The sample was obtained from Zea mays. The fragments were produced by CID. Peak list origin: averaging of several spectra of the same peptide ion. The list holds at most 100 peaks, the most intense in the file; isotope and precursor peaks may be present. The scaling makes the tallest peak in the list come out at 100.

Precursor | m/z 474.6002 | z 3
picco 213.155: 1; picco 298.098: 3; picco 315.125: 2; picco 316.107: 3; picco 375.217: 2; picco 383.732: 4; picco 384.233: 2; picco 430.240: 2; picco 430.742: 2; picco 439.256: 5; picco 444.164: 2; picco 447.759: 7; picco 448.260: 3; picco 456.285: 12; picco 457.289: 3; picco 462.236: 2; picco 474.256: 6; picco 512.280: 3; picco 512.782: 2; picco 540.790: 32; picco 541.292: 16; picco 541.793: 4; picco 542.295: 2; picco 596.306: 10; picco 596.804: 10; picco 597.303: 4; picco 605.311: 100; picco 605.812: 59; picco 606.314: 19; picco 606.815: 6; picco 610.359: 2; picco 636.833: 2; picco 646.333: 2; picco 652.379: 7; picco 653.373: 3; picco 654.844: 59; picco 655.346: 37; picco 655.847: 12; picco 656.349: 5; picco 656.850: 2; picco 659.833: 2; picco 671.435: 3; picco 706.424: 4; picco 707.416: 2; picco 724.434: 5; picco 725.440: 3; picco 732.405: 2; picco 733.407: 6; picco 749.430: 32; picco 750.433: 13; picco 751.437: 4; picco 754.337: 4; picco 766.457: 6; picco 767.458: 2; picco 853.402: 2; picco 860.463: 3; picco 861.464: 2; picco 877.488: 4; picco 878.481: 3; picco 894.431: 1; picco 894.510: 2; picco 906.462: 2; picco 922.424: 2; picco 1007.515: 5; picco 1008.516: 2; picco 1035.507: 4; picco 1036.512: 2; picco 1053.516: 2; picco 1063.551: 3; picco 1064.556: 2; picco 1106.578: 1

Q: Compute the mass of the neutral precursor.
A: Neutral mass = 3 × (m/z − 1.00728) = 1420.779 Da.

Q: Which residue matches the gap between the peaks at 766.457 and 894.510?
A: The separation is 128.053, consistent with glutamine (Q) at residue mass 128.059.

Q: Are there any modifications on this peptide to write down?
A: Nope.

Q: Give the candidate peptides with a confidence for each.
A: IVEGEQPGRPAIR (0.99)

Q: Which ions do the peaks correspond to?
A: y4 456.285, y7 766.457, y7++ 383.732, y8 894.510, y8++ 447.759, y9++ 512.280, y10++ 540.790, y11++ 605.311, y12++ 654.844, b2 213.155, y4-NH3 439.256, y6-NH3 652.379, y7-NH3 749.430, y7-NH3++ 375.217, y8-NH3 877.488, y11-H2O++ 596.306, y12-NH3++ 646.333, EGE-H2O internal 298.098, GEQ internal 315.125, EGE internal 316.107, EGEQ internal 444.164, y7++ iso1 384.233, y8++ iso1 448.260, y4 iso1 457.289, y9++ iso1 512.782, y10++ iso1 541.292, y10++ iso2 541.793, y10++ iso3 542.295, y11-H2O++ iso1 596.804, y11-H2O++ iso2 597.303, y11++ iso1 605.812, y11++ iso2 606.314, y11++ iso3 606.815, y6-NH3 iso1 653.373, y12++ iso1 655.346, y12++ iso2 655.847, y12++ iso3 656.349, y7-NH3 iso1 750.433, y7-NH3 iso2 751.437, y7 iso1 767.458, y8-NH3 iso1 878.481

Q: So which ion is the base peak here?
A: m/z 605.311 is labelled y11++, which refers to the last 11 residues (EGEQPGRPAIR), charge 2+.

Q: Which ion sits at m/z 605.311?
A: m/z 605.311, ion y11++, the last 11 residues (EGEQPGRPAIR), charge 2+.

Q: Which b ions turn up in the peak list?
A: b2.